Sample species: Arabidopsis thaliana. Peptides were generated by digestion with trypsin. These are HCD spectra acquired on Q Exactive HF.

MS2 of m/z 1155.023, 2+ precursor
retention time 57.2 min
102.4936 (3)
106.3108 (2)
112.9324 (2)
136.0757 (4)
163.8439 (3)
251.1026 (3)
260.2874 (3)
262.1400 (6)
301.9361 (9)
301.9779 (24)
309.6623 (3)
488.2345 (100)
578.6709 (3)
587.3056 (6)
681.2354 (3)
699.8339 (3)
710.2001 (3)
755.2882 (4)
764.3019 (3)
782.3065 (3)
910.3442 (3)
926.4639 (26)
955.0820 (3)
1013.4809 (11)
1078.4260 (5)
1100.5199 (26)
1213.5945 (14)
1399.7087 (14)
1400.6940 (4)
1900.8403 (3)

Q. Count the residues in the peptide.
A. Length: 21 residues.

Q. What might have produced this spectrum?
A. YSDEADTQSVISSPQNVPEDK, probability 99%

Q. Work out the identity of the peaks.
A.
488.2345: y4
926.4639: y8
1100.5199: y10
1213.5945: y11
1399.7087: y13
1013.4809: y9
262.1400: y2
587.3056: y5
1078.4260: b10-H2O
136.0757: imm(Y)
1900.8403: b18-H2O
681.2354: b6
910.3442: b8
251.1026: b2

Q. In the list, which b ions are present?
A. b2, b6 and b8.

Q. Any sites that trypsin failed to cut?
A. Missed cleavages: none.

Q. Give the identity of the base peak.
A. At m/z 488.2345: y4, corresponding to the last 4 residues (PEDK), charge 1+.

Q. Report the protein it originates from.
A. Protein CROWDED NUCLEI 4 (CRWN4, Q9FLH0), residues 906 to 926 (other genes whose proteins hold it: 5).